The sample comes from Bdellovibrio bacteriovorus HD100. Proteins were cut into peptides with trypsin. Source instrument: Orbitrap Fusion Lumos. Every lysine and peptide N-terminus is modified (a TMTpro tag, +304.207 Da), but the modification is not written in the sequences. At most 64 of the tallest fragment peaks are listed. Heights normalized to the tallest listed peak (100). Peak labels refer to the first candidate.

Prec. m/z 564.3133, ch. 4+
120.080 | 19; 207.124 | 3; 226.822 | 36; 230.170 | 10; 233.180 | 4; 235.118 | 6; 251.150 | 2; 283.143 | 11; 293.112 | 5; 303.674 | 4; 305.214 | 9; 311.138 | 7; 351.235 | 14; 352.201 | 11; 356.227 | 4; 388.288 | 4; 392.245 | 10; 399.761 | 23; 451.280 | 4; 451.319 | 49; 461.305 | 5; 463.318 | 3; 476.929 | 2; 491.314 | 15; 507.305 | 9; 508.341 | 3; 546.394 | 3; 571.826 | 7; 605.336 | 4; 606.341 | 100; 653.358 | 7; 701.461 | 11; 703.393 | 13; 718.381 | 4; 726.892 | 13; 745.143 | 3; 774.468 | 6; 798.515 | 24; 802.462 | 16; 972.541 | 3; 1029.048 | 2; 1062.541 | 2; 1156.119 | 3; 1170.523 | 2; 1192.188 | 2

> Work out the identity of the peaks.
y1 at 451.319, y3 at 701.461, y3 2+ at 351.235, y4 at 798.515, y4 2+ at 399.761, y6 2+ at 507.305, y7 2+ at 571.826, y8 2+ at 653.358, y9 2+ at 726.892, b1 at 392.245, b2 at 491.314, b3 at 606.341, b4 at 703.393, b5 at 802.462, y2-H2O at 546.394, y9-NH3 2+ at 718.381, a2 at 463.318, a5 at 774.468, internal PH-CO at 207.124, internal PH at 235.118, internal HL at 251.150, internal FY-CO at 283.143, internal YE at 293.112, internal FY at 311.138, F immonium at 120.080, intact tag at 305.214

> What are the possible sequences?
SVDPVFYETNPHLK (0.99)

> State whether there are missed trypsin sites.
Missed cleavages: none.

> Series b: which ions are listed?
b1, b2, b3, b4 and b5.